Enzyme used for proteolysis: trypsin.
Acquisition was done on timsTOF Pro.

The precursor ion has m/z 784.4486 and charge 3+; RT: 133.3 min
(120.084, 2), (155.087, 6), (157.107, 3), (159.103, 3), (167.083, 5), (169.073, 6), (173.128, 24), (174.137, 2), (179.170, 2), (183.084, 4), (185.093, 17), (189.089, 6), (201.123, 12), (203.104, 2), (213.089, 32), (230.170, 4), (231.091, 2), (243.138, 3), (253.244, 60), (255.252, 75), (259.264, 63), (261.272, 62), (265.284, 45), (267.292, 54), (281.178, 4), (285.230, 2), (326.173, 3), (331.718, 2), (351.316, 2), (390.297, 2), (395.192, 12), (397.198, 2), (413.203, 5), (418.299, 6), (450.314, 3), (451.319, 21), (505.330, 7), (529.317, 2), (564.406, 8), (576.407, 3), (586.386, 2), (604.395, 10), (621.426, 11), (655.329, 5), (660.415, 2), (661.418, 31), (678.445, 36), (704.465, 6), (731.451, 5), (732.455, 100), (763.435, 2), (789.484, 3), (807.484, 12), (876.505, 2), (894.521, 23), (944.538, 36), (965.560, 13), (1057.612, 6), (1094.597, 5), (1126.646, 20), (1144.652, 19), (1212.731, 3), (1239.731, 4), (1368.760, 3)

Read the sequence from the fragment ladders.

Precursor at m/z 784.4486 and 3+, hence neutral mass 2350.324 Da.

Reading from the C-terminal end, the y series starts at water plus a proton (19.018):
y1 451.319: +432.301 = K(+304.21)
y2 564.406: +113.087 = L/I
y3 621.426: +57.020 = G
y4 678.445: +57.019 = G
y5 807.484: +129.039 = E
y6 894.521: +87.037 = S
y7 965.560: +71.039 = A
y8 1094.597: +129.037 = E
Taking the last y ion from MH+ leaves 1256.73 = unidentified residues

Start at 1.007 (a proton) and follow the b series from the N-terminus:
b1 418.299: +417.292 = L/I with the terminal +304.21
b2 505.330: +87.031 = S
b3 604.395: +99.065 = V
b4 661.418: +57.023 = G
b5 732.455: +71.037 = A
b7 944.538: +212.083 = a gap that could be D + P
b8 1057.612: +113.074 = L/I
b9 1144.652: +87.040 = S

Joining the ladders at b 1144.652 and y 1094.597: 113.09 = L/I

Result: [TMTpro]-LSVGA[212.083]LSLEASEGGLK[TMTpro], incomplete where a mass is shown. Leu and Ile weigh the same, so both are written L.

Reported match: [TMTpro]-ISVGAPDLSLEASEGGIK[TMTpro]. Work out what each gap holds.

PD accounts for the 212.083 gap (calc. 212.080).
Total: 2350.324 Da calculated, 2350.324 Da from the precursor.

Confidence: 0.99
What each peak is:
* 173.128 = internal LS-CO
* 201.123 = internal LS
* 326.173 = internal PDL
* 390.297 = a1
* 413.203 = internal PDLS
* 418.299 = b1
* 451.319 = y1
* 505.330 = b2
* 564.406 = y2
* 576.407 = a3
* 586.386 = b3-H2O
* 604.395 = b3
* 621.426 = y3
* 655.329 = internal PDLSLE
* 661.418 = b4
* 678.445 = y4
* 704.465 = a5
* 732.455 = b5
* 789.484 = y5-H2O
* 807.484 = y5
* 876.505 = y6-H2O
* 894.521 = y6
* 944.538 = b7
* 965.560 = y7
* 1057.612 = b8
* 1094.597 = y8
* 1126.646 = b9-H2O
* 1144.652 = b9
* 1239.731 = b10-H2O
* 1368.760 = b11-H2O